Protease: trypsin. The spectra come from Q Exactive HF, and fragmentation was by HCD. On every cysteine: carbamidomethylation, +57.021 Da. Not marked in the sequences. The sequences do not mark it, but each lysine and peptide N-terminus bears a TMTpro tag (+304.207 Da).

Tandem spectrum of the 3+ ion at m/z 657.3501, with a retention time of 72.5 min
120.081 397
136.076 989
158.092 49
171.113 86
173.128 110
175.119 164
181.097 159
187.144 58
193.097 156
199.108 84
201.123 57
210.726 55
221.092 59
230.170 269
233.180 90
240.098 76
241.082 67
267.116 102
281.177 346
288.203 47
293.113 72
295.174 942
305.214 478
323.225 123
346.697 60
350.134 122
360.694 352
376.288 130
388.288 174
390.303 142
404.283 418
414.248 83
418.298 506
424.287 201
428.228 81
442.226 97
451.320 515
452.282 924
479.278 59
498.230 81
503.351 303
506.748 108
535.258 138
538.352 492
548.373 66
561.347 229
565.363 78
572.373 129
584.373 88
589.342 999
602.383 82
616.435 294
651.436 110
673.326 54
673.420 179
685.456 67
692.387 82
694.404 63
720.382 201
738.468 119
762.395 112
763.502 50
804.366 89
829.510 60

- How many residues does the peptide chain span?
  Its length is 11 residues.

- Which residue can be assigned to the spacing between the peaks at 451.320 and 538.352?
  A gap of 87.032 fits serine (S), residue mass 87.032.

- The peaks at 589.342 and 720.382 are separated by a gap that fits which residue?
  It works out to 131.040, which fits methionine (M) (residue mass 131.040).

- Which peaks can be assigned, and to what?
  451.32 (y1); 538.35 (y2); 651.44 (y3); 738.47 (y4); 452.28 (b1); 589.34 (b2); 295.17 (b2^2+); 720.38 (b3); 360.69 (b3^2+); 442.23 (b4^2+); 506.75 (b5^2+); 535.26 (b6^2+); 424.29 (a1); 561.35 (a2); 692.39 (a3); 173.13 (internal-SL-CO); 193.10 (internal-GY-CO); 201.12 (internal-SL); 221.09 (internal-GY); 293.11 (internal-YE); 350.13 (internal-YEG); 120.08 (imm. F); 136.08 (imm. Y); 305.21 (intact tag)

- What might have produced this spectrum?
  FHMYEGYSLSK (99%)

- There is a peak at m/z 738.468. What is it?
  m/z 738.468 is y4: the last 4 residues (SLSK), charge 1+.

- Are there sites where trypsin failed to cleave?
  No site was missed.